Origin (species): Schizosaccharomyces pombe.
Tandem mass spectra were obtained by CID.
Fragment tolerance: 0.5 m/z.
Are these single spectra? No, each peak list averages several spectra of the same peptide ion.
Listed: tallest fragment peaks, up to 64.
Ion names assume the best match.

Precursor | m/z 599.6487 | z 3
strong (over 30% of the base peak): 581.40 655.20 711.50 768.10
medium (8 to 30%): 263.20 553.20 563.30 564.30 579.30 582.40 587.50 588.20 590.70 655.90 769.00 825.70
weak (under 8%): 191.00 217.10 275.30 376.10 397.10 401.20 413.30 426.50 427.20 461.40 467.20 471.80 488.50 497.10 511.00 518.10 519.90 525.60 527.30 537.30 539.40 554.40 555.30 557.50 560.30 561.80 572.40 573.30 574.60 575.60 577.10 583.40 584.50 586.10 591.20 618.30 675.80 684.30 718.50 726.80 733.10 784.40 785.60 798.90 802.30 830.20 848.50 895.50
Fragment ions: y2 +KK (275.30), y10^2 (581.40), y11^2 +F (655.20), y12^2 +L (711.50), y13^2 +L (768.10), y14^2 +D (825.70), b2 +FD (263.20), b3 +L (376.10), b10^2 (590.70)
Candidates, best first:
* FDLLFIVTDDIDDKK (99%)
Chemical formula: C83H129N17O27 | Explained intensity: 51% | Cleavages seen: 7 of 14 | Source protein: DNA replication licensing factor mcm3 (mcm3, P30666) | Residues: 490-504 | Protein's organism: Schizosaccharomyces pombe | Residues the ladder does not order: I6-D10, I11-D13